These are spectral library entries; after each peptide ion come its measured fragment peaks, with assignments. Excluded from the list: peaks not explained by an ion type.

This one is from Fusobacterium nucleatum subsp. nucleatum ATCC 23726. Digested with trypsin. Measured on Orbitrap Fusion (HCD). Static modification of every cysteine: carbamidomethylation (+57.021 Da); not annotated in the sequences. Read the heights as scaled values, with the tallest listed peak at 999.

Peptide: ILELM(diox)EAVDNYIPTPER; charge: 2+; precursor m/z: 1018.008
175.119	97	y1
199.181	194	a2
215.139	38	internal-LE-CO
227.102	13	internal-PE
227.176	207	b2
243.135	83	internal-LE
249.128	17	internal-LM(diox)-CO
277.123	82	internal-LM(diox)
293.081	90	internal-M(diox)E
338.209	12	b3-H2O
356.220	171	b3
364.119	98	internal-M(diox)EA
374.212	24	internal-YIP
384.191	108	y3-NH3
388.156	80	internal-ELM(diox)-H2O
393.143	21	internal-DNY
401.217	184	y3
406.167	120	internal-ELM(diox)
463.190	24	internal-M(diox)EAV
469.305	17	b4
477.205	62	internal-LM(diox)EA
502.264	43	y4
506.230	12	internal-DNYI
519.250	69	internal-LELM(diox)
581.309	90	y5-H2O
582.297	89	y5-NH3
599.318	999	y5
632.330	21	b5
712.403	163	y6
761.375	28	b6
832.419	42	b7
875.465	77	y7
931.485	16	b8
972.492	16	y8-NH3
989.511	227	y8
1046.506	12	b9
1087.518	20	y9-NH3
1104.537	277	y9
1160.561	12	b10
1186.584	15	y10-NH3
1203.606	192	y10
1274.641	151	y11
1323.620	24	b11
1385.686	22	y12-H2O
1403.687	118	y12
1566.718	118	y13
1679.789	63	y14
Assignment confidence: strong

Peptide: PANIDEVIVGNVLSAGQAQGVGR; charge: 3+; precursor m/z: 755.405
175.122	332	y1
232.144	193	y2
271.142	193	internal-VGN
272.164	381	internal-LSA
283.142	144	b3
340.158	534	internal-IDE-H2O
358.167	330	internal-IDE
371.232	316	internal-VLSA
388.234	183	y4
396.229	144	b4
457.233	117	y10-NH3++
511.262	242	b5
516.296	157	y5
587.332	286	y6
640.305	180	b6
722.338	124	b7-NH3
739.373	619	b7
772.421	803	y8
843.452	388	y9
852.457	534	b8
930.489	999	y10
1043.580	513	y11
1122.600	155	b11
Assignment confidence: very strong

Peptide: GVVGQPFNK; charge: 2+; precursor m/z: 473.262
101.071	64	imm. Q
120.081	139	imm. F
129.102	999	a2
130.086	67	y1-NH3
147.113	147	y1
157.098	360	b2
171.149	21	internal-VV-CO
186.088	71	internal-GQ
199.146	15	internal-VV
217.134	84	internal-PF-CO
226.120	56	internal-QP
243.144	31	y2-H2O
244.130	64	y2-NH3
245.129	100	internal-PF
256.167	43	b3
261.156	273	y2
283.142	23	internal-GQP
285.157	91	internal-VGQ
359.173	159	internal-PFN
373.188	22	internal-QPF
391.193	16	y3-NH3
408.226	78	y3
487.264	57	y4-H2O
488.253	118	y4-NH3
505.278	775	y4
616.314	88	y5-NH3
673.332	56	y6-NH3
690.356	302	y6
772.403	25	y7-NH3
789.421	182	y7
Assignment confidence: very strong